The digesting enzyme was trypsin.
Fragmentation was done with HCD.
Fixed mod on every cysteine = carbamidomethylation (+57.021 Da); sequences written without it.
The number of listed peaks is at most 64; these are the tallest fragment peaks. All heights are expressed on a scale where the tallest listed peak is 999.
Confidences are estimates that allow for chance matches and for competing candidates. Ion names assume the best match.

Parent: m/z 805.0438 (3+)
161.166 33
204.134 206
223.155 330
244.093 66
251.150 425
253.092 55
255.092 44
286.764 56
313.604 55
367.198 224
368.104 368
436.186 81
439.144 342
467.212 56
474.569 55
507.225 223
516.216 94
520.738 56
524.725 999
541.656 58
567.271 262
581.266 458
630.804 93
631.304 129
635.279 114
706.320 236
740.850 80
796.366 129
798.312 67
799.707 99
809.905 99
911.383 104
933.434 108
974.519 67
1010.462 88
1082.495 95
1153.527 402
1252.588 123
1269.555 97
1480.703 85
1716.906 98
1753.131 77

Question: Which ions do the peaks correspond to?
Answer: 436.19 [y3]; 507.23 [y4]; 635.28 [y5]; 706.32 [y6]; 1153.53 [y10]; 1252.59 [y11]; 251.15 [b2]; 796.37 [b7]; 933.43 [b8]; 467.21 [b8++]; 524.73 [b9++]; 581.27 [b10++]; 630.80 [b11++]; 1480.70 [b13]; 740.85 [b13++]; 516.22 [b9-NH3++]; 223.16 [a2]; 253.09 [HD internal]; 631.30 [b11++ M+1]

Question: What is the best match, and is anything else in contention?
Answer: HLSDNTQHDLVGYNLAQACEK
Reliability: 0.99
Other contenders: none in contention

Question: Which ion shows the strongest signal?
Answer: Assignment for m/z 524.725: b9++, i.e. the first 9 residues (HLSDNTQHD), charge 2+.

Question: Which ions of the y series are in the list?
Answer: y3, y4, y5, y6, y10 and y11.

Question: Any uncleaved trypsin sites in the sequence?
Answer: No.